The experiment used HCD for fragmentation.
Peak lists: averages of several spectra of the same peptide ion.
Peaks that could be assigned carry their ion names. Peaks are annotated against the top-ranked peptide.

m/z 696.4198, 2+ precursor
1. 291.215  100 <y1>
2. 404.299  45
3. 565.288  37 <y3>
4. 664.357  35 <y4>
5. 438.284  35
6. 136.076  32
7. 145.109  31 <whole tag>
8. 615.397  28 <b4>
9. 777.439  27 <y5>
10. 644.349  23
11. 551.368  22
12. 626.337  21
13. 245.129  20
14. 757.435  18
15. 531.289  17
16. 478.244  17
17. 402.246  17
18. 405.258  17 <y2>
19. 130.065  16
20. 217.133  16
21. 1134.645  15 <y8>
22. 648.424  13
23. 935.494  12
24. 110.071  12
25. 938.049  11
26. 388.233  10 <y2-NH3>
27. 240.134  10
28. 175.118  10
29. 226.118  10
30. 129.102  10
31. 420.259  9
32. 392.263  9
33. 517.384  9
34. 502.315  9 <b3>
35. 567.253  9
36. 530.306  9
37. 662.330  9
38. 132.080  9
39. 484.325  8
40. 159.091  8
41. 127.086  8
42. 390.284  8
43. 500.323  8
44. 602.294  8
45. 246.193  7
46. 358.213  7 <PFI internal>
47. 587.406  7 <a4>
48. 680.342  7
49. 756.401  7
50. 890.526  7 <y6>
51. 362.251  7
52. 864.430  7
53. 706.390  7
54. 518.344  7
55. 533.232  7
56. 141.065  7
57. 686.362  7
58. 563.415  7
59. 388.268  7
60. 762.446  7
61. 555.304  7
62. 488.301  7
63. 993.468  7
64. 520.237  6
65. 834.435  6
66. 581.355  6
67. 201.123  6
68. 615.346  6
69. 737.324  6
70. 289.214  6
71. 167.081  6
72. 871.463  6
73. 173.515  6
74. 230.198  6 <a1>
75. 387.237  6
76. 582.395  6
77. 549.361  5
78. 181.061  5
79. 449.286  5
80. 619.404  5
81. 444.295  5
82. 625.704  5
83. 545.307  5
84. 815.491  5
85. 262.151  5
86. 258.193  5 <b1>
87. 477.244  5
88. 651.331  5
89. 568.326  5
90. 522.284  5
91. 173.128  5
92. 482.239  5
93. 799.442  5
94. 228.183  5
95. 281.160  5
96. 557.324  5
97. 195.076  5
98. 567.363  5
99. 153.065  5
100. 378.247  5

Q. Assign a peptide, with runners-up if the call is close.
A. [iTRAQ4plex]-IPFIIVC[Carbamidomethyl]NK[iTRAQ4plex] 99%